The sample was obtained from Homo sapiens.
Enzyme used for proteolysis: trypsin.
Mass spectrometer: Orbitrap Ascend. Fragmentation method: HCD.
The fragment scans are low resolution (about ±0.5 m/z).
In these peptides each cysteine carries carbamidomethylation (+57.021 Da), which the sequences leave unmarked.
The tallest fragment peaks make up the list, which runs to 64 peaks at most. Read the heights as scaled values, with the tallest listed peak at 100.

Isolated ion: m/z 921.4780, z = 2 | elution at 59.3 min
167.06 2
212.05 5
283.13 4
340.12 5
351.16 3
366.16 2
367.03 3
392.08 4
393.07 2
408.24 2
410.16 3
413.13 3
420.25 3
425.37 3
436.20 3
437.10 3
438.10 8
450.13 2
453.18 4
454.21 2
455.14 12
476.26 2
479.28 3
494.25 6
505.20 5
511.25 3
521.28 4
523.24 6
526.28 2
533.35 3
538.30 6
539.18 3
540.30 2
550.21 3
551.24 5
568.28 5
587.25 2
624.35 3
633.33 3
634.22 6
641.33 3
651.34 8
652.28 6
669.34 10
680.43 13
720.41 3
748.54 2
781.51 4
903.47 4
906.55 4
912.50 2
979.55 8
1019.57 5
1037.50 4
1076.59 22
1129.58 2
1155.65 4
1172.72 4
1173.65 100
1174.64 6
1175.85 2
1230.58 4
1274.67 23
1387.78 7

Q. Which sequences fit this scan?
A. DGPNALTPPPTTPEWIK(+8.01)
Probability: 99%
Not ruled out: none in contention

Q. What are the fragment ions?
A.
b4-H2O+	366.16
y3-H2O+	436.20
b5-NH3+	438.10
b5+	455.14
b6-H2O+	550.21
b6-NH3+	551.24
b6+	568.28
a7+	641.33
b7-H2O+	651.34
b7+	669.34
y5+	680.43
y6+	781.51
prec-H2O++	912.50
y8+	979.55
y9+	1076.59
y10-H2O+	1155.65
y10+	1173.65
y10+ isotope	1174.64
y11+	1274.67
y12+	1387.78